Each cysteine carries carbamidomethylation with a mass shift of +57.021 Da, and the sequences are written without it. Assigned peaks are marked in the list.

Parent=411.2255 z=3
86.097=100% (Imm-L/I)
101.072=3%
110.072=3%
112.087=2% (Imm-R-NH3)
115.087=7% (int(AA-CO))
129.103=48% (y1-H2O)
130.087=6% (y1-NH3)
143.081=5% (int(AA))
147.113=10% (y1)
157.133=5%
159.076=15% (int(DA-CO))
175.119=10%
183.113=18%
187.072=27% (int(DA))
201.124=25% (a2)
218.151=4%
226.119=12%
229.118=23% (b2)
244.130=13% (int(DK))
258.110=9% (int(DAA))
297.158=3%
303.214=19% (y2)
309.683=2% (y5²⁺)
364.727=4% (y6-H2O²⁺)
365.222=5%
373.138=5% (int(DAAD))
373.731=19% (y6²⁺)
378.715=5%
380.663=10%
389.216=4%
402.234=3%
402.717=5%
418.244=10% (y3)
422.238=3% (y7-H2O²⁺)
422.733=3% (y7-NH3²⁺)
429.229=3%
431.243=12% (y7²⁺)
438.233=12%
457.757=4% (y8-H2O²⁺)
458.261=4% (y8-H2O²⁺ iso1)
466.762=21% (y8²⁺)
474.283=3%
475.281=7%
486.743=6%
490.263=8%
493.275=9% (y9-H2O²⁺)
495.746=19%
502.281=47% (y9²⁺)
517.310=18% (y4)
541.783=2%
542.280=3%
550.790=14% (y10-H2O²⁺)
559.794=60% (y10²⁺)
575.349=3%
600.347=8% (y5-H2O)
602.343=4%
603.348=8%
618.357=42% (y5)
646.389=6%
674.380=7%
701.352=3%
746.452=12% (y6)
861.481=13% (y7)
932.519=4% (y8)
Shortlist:
* LDAADKTVDRK, probability 99%
Modifications: none
Chemical formula: C51H90N16O19
Matched intensity: 77%
Bond coverage: 10 of 10
Measured neutral mass: 1230.655 Da
Residues the ladder does not order: none

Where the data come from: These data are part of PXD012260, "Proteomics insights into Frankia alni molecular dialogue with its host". Sample origin: Frankia alni ACN14a. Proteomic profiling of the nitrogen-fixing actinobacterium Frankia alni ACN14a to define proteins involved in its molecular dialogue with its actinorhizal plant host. Recorded for this sample: strain: ACN14a. Cleavage enzyme: trypsin. Source instrument: Q Exactive.